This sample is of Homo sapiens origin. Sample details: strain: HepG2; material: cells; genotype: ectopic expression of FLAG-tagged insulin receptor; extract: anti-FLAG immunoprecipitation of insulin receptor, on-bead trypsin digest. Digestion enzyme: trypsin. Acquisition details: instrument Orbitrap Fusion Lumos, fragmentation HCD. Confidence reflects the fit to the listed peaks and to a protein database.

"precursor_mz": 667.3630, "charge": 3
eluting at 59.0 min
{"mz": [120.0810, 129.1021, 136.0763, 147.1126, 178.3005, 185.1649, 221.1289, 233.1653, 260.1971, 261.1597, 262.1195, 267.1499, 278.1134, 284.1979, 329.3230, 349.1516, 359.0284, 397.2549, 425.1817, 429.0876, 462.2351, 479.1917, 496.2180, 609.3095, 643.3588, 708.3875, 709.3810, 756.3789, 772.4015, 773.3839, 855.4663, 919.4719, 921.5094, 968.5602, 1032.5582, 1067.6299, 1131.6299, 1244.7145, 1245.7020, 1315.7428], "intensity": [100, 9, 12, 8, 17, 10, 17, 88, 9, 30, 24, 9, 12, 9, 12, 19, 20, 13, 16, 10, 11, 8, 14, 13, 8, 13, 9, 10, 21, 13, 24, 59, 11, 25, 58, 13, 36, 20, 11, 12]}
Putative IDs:
  LFFNYALVIFEM(+15.99)VHLK | very high, 99%
Mods: oxidation on M12
Chemical formula: C99H146N20O22S
Error: +1.5 ppm
Intensity explained: 76%
Backbone bonds with an ion: 11 of 15
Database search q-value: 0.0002
Protein match: Insulin receptor (INSR, P06213)
Position in protein: 114-129
Species: Homo sapiens
Observed mass: 1999.067 Da
Fragment annotation:
F immonium 120.0810
y1-H2O 129.1021
Y immonium 136.0763
y1 147.1126
a2 233.1653
y2 260.1971
b2 261.1597
int. FN 262.1195
int. NY 278.1134
int. ALV 284.1979
int. NYA 349.1516
y3 397.2549
int. FNY 425.1817
int. NYAL 462.2351
int. FNYA 496.2180
y5 643.3588
b6 756.3789
y6 772.4015
y7 919.4719
y8-CH4SO 968.5602
y8 1032.5582
y9-CH4SO 1067.6299
y9 1131.6299
y10 1244.7145
y11 1315.7428